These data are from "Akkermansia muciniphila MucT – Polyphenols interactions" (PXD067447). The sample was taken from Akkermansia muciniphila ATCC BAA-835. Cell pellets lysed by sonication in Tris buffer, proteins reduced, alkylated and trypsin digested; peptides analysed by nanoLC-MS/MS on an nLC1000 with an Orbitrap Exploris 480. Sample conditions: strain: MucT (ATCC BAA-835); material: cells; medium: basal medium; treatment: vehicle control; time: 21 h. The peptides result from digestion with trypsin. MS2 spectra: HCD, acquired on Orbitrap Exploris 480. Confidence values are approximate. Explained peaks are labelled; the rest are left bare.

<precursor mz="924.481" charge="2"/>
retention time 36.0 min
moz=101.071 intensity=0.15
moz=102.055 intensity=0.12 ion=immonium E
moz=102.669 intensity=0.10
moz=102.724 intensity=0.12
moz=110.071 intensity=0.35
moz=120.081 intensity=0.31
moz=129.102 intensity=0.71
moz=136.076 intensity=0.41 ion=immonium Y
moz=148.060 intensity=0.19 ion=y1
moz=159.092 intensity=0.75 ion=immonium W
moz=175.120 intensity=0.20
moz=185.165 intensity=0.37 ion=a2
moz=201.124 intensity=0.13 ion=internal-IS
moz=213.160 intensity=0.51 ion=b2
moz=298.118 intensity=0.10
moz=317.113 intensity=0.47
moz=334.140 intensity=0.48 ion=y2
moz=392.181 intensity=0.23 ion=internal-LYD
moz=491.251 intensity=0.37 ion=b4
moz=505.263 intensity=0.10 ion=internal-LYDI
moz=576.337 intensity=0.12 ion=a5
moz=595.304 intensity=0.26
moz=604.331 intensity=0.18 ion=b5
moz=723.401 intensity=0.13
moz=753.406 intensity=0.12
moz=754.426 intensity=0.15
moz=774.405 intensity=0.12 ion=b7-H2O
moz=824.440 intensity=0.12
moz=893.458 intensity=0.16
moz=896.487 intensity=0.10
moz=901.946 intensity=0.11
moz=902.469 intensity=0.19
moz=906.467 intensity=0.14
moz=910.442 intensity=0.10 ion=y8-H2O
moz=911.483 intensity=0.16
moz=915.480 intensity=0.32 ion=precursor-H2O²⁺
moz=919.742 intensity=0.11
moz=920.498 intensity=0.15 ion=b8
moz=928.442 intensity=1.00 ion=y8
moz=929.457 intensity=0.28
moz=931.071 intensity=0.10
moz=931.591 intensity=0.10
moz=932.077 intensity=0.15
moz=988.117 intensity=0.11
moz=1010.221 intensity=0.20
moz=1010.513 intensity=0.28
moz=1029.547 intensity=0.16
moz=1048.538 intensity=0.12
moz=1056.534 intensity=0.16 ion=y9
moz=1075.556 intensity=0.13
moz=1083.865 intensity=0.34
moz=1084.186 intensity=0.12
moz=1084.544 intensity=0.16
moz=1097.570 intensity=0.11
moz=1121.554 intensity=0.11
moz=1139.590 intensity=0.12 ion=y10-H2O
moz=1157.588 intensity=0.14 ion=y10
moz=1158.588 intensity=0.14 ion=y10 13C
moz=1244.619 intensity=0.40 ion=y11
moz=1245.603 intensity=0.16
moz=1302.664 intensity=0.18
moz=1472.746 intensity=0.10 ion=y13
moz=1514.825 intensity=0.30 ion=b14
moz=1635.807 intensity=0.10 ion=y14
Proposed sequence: VLYDISTKPPASIEWE
Estimated probability: 99%
Elemental formula: C86H130N18O27 | Calculated monoisotopic mass: 1846.9353 Da | Intensity explained: 50% | Backbone bonds with an ion: 9 of 15 | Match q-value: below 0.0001 | Protein: GMP synthase (glutamine-hydrolyzing) (Amuc_0738, B2UQ39) | Protein positions: 492-507 | Organism: Akkermansia muciniphila | Neutral mass: 1846.947 Da